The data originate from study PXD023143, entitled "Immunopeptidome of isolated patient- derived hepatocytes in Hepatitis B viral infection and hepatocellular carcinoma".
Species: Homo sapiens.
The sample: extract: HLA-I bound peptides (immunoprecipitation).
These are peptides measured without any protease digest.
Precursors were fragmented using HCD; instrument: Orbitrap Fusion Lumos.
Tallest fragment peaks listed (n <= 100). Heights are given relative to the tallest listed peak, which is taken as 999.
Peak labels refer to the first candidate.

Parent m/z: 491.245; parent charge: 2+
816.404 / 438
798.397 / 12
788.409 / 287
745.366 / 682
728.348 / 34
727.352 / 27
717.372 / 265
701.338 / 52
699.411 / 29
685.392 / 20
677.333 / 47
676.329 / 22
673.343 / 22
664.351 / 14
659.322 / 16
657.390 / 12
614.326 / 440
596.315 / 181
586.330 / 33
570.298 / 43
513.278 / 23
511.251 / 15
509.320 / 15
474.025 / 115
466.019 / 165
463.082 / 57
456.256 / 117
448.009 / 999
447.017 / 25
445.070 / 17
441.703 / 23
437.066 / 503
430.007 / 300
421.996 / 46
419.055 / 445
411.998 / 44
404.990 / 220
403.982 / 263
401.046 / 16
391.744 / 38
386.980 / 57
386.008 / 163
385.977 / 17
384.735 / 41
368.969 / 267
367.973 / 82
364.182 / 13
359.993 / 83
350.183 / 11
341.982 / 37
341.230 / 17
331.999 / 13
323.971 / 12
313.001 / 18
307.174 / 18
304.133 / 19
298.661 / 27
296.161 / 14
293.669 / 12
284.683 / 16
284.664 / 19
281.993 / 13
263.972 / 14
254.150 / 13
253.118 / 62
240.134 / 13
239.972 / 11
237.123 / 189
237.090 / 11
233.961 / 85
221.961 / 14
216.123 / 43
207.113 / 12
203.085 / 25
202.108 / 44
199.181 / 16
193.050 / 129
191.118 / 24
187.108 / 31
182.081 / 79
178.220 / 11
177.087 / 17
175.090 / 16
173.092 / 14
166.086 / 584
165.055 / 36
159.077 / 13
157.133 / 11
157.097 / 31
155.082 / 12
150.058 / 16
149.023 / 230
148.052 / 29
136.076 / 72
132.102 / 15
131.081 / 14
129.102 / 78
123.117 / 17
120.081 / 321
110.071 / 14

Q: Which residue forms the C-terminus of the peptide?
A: It is phenylalanine (F).

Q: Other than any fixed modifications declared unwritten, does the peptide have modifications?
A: No, none.

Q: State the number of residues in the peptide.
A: Number of residues: 9.

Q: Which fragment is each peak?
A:
166.086: y1 +F
237.123: y2 +A
341.230: b3 +RIA
456.256: b4 +D
513.278: b5 +G
614.326: b6 +T
745.366: b7 +M
816.404: b8 +A
596.315: b6-18
298.661: b6-18^2
727.352: b7-18
364.182: b7-18^2
798.397: b8-18
586.330: a6
717.372: a7
788.409: a8
304.133: internal-TMA
120.081: Imm-F

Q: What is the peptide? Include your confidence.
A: RIADGTMAF
Chance of being right: 0.99

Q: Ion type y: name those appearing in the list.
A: y1 and y2.

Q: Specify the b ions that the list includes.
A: b3, b4, b5, b6, b7 and b8.

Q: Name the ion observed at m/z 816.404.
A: The signal at m/z 816.404 is annotated b8: the first 8 residues (RIADGTMA), charge 1+.